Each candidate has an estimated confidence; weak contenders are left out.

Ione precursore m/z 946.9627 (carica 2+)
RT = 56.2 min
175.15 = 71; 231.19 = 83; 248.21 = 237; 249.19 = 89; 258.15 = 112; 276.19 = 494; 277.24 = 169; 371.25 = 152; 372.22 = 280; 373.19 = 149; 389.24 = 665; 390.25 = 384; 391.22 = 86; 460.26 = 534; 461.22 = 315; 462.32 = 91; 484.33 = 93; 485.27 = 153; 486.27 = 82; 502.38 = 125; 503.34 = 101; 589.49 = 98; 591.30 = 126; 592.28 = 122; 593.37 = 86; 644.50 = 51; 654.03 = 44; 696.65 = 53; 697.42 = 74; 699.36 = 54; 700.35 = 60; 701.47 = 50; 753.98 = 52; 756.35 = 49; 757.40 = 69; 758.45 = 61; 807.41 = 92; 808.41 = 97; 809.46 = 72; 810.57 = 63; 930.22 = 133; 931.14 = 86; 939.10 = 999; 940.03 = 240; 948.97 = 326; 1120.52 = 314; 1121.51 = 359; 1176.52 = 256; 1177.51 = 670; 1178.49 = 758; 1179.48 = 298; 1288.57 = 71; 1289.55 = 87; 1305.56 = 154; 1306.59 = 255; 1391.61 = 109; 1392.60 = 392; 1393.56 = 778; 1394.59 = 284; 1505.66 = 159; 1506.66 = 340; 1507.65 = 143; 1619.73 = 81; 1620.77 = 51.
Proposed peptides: {"QFIISQGPNTSEMPTSR": 0.99}
Calculated mass: 1891.9098 Da
Mass error: +0.5 ppm
Cleavages seen: 9 of 16
Protein: Melanoma-associated antigen E1 (Magee1, Q6PCZ4)
Order not shown by the fragments: Q1-F2, G7-T10, S11-E12, P14-S16
Peak labels:
175.15	y(1)
460.26	y(4)
591.30	y(5)
807.41	y(7)
1176.52	y(11)
1391.61	y(13)
696.65	y(13)²⁺
276.19	b(2)
389.24	b(3)
502.38	b(4)
589.49	b(5)
258.15	b(2)-H2O
371.25	b(3)-H2O
372.22	b(3)-NH3
484.33	b(4)-H2O
485.27	b(4)-NH3
699.36	b(6)-H2O
700.35	b(6)-NH3
756.35	b(7)-H2O
757.40	b(7)-NH3
248.21	a(2)

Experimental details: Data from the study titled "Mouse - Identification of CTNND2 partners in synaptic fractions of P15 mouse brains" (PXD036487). Species: Mus musculus. Conditions of this sample: strain: Swiss; material: brain synaptic membrane fraction; time: postnatal day 15. The sample was digested using trypsin. Instrument = Orbitrap Fusion; fragmentation = HCD. Fragment masses are of low resolution, good to about 0.5 m/z.